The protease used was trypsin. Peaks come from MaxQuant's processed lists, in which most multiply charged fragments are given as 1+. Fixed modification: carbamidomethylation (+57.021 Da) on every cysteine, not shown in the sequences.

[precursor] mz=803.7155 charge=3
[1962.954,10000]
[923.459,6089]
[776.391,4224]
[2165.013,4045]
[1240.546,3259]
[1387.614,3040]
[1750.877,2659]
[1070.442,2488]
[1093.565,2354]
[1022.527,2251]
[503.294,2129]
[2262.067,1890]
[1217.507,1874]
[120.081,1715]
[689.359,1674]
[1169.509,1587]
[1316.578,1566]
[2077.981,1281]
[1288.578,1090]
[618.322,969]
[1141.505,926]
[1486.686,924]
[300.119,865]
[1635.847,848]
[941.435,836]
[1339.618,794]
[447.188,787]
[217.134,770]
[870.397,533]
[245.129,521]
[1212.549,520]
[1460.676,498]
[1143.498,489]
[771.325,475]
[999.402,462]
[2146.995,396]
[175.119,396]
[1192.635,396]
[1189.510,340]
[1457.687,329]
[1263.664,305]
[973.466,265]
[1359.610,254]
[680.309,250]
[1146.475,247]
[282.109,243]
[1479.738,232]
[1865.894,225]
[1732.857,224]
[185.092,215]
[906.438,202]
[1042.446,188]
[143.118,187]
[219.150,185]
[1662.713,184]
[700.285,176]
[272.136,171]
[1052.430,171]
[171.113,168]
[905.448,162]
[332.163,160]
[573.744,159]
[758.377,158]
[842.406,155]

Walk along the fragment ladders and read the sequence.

Since the precursor at m/z 803.7155 has charge 3+, its neutral mass is 2408.125 Da.

y ladder as read from the C-terminus, with water plus a proton (19.018) as the base:
y1 175.119: +156.101 = R
y ion 503.294: +328.175 = an unassigned stretch
y ion 618.322: +115.028 = D
y ion 689.359: +71.037 = A
y ion 776.391: +87.032 = S
y ion 923.459: +147.068 = F
y ion 1022.527: +99.068 = V
y ion 1093.565: +71.038 = A
y ion 1192.635: +99.070 = V
y ion 1263.664: +71.029 = A
y ion 1479.738: +216.074 = possibly D + T, or E + S
y ion 1635.847: +156.109 = R
y ion 1750.877: +115.030 = D
y ion 1865.894: +115.017 = D
y ion 1962.954: +97.060 = P
y ion 2077.981: +115.027 = D
y ion 2165.013: +87.032 = S
y ion 2262.067: +97.054 = P
The gap from the last y ion to the whole peptide (MH+) is 147.06, which corresponds to F

b series, reading in from the N-terminus, initial value a proton (1.007):
b2 245.129: +244.122 = possibly F + P, or L/I + M
b3 332.163: +87.034 = S
b4 447.188: +115.025 = D
b ion 1146.475: +699.287 = an unassigned stretch
b ion 1217.507: +71.032 = A
b ion 1316.578: +99.071 = V
b ion 1387.614: +71.036 = A
b ion 1486.686: +99.072 = V

That gives FPSDPDDR[216.074]AVAVFSAD[328.175]R; these steps do not settle the rest.

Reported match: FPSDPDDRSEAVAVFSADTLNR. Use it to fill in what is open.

- SE: calculated 216.075, observed 216.074
- TLN: calculated 328.175, observed 328.175
The peptide's calculated mass is 2408.124 Da.

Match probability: 99%
Fragment ions:
| m/z | ion |
|---|---|
| 120.08 | immonium F |
| 143.12 | internal-AV-CO |
| 171.11 | internal-AV |
| 175.12 | y1 |
| 185.09 | internal-PS |
| 217.13 | a2 |
| 245.13 | b2 |
| 272.14 | y2-NH3 |
| 282.11 | internal-PSD-H2O |
| 300.12 | internal-PSD |
| 332.16 | b3 |
| 447.19 | b4 |
| 503.29 | y4 |
| 573.74 | b10²⁺ |
| 618.32 | y5 |
| 689.36 | y6 |
| 758.38 | y7-H2O |
| 776.39 | y7 |
| 905.45 | y8-H2O |
| 906.44 | y8-NH3 |
| 923.46 | y8 |
| 973.47 | y18-NH3²⁺ |
| 1022.53 | y9 |
| 1093.57 | y10 |
| 1146.48 | b10 |
| 1189.51 | a11 |
| 1192.64 | y11 |
| 1217.51 | b11 |
| 1263.66 | y12 |
| 1288.58 | a12 |
| 1316.58 | b12 |
| 1359.61 | a13 |
| 1387.61 | b13 |
| 1479.74 | y14 |
| 1486.69 | b14 |
| 1635.85 | y15 |
| 1732.86 | y16-H2O |
| 1750.88 | y16 |
| 1865.89 | y17 |
| 1962.95 | y18 |
| 2077.98 | y19 |
| 2147.00 | y20-H2O |
| 2165.01 | y20 |
| 2262.07 | y21 |